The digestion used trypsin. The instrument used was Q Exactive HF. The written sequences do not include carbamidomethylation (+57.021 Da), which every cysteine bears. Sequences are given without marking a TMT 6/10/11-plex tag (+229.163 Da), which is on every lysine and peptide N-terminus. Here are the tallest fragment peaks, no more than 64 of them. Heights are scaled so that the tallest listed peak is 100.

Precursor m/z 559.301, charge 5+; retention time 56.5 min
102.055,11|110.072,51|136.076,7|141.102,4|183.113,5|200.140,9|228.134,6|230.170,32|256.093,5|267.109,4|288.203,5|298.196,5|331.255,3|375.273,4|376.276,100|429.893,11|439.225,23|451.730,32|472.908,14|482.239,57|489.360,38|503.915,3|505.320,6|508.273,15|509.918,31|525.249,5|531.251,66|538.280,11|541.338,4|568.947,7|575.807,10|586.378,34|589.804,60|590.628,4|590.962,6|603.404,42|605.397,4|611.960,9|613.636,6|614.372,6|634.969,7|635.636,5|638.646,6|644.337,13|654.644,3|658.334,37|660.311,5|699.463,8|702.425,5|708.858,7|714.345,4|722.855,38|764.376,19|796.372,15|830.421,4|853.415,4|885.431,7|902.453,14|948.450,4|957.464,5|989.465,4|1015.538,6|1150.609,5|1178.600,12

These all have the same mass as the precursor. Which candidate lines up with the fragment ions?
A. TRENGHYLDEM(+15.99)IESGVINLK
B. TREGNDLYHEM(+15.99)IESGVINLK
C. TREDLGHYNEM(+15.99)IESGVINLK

(B)
Matching b and y ions: 12 for A, 18 for B and 12 for C.

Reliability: near certain, 99%
Annotation: 376.276 y1, 489.360 y2, 603.404 y3, 902.453 b6, 451.730 b6^2, 1015.538 b7, 508.273 b7^2, 1178.600 b8, 589.804 b8^2, 658.334 b9^2, 439.225 b9^3, 722.855 b10^2, 482.239 b10^3, 796.372 b11^2, 531.251 b11^3, 568.947 b12^3, 611.960 b13^3, 989.465 b15^2, 586.378 y3-NH3, 699.463 y4-NH3, 885.431 b6-NH3, 714.345 b10-NH3^2, 1150.609 a8, 200.140 internal IN-CO, 228.134 internal IN, 267.109 internal HE, 102.055 Imm-E, 110.072 Imm-H, 136.076 Imm-Y, 230.170 whole tag